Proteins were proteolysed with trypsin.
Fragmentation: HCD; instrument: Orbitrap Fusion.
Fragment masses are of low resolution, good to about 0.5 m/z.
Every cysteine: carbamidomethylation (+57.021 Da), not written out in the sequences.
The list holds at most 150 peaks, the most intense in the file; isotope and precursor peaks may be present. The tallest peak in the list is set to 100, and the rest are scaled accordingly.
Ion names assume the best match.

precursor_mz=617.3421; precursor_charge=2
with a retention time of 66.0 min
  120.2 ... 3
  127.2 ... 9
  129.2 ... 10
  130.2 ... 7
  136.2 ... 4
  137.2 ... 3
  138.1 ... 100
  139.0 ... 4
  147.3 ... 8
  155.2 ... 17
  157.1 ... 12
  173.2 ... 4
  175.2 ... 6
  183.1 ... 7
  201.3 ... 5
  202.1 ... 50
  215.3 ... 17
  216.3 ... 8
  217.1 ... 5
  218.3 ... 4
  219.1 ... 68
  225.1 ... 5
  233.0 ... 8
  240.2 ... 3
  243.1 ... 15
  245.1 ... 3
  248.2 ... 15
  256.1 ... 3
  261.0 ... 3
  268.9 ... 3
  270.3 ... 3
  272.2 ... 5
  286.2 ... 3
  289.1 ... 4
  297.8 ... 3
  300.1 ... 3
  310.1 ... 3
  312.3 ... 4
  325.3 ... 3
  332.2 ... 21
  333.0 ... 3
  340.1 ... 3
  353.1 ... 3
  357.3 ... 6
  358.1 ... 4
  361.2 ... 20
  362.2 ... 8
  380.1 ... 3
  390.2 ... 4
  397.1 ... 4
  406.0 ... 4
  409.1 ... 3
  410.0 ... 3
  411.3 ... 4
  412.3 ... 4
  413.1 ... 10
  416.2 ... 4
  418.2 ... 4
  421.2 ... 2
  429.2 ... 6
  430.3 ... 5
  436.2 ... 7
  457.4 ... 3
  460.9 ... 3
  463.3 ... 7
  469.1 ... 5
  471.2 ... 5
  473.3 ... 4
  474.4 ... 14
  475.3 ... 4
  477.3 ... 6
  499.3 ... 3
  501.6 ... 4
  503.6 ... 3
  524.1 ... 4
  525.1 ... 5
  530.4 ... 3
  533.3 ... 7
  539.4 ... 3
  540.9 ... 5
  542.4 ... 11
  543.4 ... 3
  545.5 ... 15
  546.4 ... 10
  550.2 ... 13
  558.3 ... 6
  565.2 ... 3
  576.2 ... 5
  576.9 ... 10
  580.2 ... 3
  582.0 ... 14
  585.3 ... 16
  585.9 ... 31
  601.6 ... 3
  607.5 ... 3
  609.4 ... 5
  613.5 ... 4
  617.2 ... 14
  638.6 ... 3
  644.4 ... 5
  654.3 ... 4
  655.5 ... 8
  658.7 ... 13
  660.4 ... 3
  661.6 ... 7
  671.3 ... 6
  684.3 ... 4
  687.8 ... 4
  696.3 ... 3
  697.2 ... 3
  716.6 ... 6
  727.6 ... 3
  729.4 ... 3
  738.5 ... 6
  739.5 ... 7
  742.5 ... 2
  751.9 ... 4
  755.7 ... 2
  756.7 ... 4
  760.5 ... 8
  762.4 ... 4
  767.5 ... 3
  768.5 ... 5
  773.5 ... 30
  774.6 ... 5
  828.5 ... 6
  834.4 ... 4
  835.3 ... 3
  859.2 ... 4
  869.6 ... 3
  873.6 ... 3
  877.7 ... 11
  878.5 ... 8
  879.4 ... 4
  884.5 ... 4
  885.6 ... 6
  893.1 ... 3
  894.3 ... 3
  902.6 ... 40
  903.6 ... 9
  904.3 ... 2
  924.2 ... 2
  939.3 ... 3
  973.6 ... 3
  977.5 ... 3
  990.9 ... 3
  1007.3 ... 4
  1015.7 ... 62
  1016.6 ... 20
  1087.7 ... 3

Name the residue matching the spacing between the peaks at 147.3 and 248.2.
Gap of 100.9 observed, consistent with residue mass 101.0 for threonine (T).

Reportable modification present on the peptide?
The answer is yes: oxidation on M2.

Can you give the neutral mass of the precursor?
1232.670 Da, where the mass equals 2 times (m/z − 1.00728).

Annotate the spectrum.
y1-H2O at 129.2, y1 at 147.3, b2 at 219.1, y2 at 248.2, b3 at 332.2, y3 at 361.2, y4 at 474.4, y4 isotope at 475.3, y5 at 545.5, b5-H2O at 558.3, b5 at 576.2, y10²⁺ at 582.0, y6 at 658.7, b6-H2O at 671.3, b7 at 760.5, y7 at 773.5, y7 isotope at 774.6, b8 at 873.6, y8 at 902.6, y8 isotope at 903.6, y9 at 1015.7, y9 isotope at 1016.6, b10 at 1087.7

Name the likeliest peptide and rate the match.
{"AM(+15.99)LEDIAILTK": "almost certain, 99%"}

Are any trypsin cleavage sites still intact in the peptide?
No.